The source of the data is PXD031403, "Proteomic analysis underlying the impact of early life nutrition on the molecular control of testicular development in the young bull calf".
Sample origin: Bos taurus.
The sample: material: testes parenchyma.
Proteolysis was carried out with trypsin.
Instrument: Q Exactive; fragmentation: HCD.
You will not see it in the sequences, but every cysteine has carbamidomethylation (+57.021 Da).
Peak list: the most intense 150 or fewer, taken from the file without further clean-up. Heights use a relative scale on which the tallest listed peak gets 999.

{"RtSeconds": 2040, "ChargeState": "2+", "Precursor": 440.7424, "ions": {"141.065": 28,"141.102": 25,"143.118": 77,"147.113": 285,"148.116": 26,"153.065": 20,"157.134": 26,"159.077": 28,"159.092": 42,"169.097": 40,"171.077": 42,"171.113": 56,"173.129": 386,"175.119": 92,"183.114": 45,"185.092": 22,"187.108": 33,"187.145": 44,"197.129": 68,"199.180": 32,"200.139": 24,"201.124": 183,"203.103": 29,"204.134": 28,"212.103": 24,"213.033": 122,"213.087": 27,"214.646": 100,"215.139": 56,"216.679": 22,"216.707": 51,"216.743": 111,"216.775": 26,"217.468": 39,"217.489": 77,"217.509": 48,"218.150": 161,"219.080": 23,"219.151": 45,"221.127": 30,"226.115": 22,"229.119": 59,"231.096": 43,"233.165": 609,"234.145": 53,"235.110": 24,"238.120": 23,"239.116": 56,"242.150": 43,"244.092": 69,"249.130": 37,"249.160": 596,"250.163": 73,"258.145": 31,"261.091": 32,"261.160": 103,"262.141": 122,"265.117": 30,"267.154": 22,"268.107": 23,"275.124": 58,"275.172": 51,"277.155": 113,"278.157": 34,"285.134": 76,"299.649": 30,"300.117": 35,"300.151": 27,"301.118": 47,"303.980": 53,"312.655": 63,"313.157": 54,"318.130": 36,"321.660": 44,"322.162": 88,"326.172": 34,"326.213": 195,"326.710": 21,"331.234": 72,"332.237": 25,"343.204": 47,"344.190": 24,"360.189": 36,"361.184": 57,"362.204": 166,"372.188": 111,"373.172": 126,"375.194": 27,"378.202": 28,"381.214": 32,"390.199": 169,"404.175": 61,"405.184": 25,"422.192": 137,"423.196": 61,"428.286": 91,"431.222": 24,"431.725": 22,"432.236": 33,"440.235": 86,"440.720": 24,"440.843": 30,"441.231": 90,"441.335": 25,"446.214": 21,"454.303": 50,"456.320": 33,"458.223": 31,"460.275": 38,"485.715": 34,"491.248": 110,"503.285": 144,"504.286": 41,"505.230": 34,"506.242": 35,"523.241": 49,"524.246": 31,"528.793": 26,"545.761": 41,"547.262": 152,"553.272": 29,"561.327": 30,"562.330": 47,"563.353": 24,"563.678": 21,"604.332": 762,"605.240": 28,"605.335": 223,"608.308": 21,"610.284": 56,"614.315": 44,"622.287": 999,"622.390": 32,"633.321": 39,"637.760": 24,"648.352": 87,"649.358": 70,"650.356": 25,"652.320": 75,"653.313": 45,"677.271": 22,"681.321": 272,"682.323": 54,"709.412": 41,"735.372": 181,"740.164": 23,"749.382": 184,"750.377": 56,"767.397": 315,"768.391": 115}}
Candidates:
- LYTLQDK 0.99
Elemental formula: C40H65N9O13
Precursor mass error: +0.1 ppm
Explained intensity: 28%
Protein match: Fatty acid synthase (FASN, Q71SP7)
Protein positions: 1070-1076
Species: Bos taurus
Order not fixed by the main ion series: none
Annotation: 147.11 y1; 148.12 y1 13C; 249.16 a2; 250.16 a2 13C; 262.14 y2; 277.16 b2; 278.16 b2 13C; 360.19 b3-H2O; 372.19 y3-H2O; 373.17 y3-NH3; 375.19 y6-H2O 2+; 378.20 b3; 390.20 y3; 432.24 prec-NH3 2+; 458.22 TLQD internal; 503.29 y4; 504.29 y4 13C; 604.33 y5; 605.34 y5 13C; 749.38 y6-H2O; 767.40 y6
Probable co-eluting peptide: FHHTFSTEIAK [z=3] - 218.15 y2; 285.13 b2; 331.23 y3; 422.19 b3; 460.28 y4; 523.24 b4; 561.33 y5